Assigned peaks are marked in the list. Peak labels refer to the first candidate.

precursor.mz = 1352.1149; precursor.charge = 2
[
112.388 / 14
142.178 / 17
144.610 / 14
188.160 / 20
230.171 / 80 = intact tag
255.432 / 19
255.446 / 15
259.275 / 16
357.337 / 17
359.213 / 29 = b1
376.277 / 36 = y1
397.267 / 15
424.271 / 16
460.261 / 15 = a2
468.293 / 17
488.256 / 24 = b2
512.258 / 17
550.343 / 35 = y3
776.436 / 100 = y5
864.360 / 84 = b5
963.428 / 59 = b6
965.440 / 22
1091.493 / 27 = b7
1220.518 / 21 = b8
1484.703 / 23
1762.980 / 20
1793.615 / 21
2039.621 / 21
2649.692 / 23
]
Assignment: (tmt)-EEC(cam)SEVQEPESC(cam)FSPESSK(tmt), 99%
Mass error: +2.2 ppm
Explained intensity: 61%
Bond coverage: 9 of 18
Source protein: Afamin (Afm, O89020)
Measured neutral mass: 2702.215 Da

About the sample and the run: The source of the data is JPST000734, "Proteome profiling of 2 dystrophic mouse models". The sample comes from Mus musculus. The sample: strain: C57BL/6 background; material: tibialis anterior muscle; health: mixed: healthy and Duchenne muscular dystrophy models; multiplexed genotypes: wild type, mdx, mdx52 (3 mice each); fraction: IEF fraction 10. Digestion enzyme: trypsin. Recorded with HCD fragmentation (instrument: Q Exactive).